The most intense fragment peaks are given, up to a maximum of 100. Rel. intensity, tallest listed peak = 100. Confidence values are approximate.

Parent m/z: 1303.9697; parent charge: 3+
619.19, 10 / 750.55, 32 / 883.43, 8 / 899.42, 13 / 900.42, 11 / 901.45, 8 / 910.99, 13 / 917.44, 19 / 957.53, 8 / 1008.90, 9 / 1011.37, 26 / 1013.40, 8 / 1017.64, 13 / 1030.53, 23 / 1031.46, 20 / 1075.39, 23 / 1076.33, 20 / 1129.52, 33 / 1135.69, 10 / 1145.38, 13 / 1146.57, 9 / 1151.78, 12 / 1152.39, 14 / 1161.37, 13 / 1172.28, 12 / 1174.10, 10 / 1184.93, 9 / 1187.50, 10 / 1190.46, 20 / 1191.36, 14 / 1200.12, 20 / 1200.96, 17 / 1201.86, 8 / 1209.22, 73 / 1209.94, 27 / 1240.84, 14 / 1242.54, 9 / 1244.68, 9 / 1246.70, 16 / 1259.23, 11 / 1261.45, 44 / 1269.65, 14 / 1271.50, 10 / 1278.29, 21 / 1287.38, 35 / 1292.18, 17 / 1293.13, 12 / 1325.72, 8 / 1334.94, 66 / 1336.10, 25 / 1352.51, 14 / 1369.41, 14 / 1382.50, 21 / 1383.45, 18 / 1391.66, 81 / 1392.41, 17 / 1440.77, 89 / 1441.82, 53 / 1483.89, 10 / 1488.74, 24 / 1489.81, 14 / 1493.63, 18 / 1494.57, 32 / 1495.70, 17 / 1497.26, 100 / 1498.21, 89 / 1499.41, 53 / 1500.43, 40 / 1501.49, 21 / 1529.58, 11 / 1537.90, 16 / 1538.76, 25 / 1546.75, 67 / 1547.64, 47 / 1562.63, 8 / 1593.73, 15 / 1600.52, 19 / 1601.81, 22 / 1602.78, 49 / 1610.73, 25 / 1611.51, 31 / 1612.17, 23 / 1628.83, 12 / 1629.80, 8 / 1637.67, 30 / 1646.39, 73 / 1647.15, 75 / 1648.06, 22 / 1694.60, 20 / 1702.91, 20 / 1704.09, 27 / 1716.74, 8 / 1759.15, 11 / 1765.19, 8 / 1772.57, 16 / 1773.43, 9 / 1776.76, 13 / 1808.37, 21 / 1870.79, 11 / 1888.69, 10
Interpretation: ATADFIAQVIVLNHPGQISNGYTPVLDC(mmts)HTAHIAC(mmts)K
Estimated confidence: 99%
Molecular formula: C171H269N47O50S4
Calculated monoisotopic mass: 3908.8834 Da
Precursor mass error: +1.0 ppm
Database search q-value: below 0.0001
Protein's organism: Bemisia tabaci
Precursor neutral mass: 3908.887 Da
Identified fragments:
1075.39: y9
1190.46: y10
750.55: y13++
1600.52: y14
910.99: y16++
1011.37: y18++
1209.22: y22++
1334.94: y24++
1440.77: y26++
1497.26: y27++
1546.75: y28++
1610.73: y29++
1646.39: y30++
1702.91: y31++
1776.76: y32++
619.19: b6
917.44: b9
1030.53: b10
1129.52: b11
1242.54: b12
1493.63: b14
1612.17: b30++
1772.57: b33++
1808.37: b34++
899.42: b9-H2O
1483.89: b28-H2O++
1191.36: y10 isotope

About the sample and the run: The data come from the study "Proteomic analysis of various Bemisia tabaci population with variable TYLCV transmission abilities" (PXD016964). In terms of species, the sample is from Bemisia tabaci. Sample details: material: whole adult insects; medium: cotton seedlings. enzyme=trypsin. Mass spectrometer: LTQ Orbitrap Velos. Fragments were measured at unit resolution, so match them within 0.5 m/z.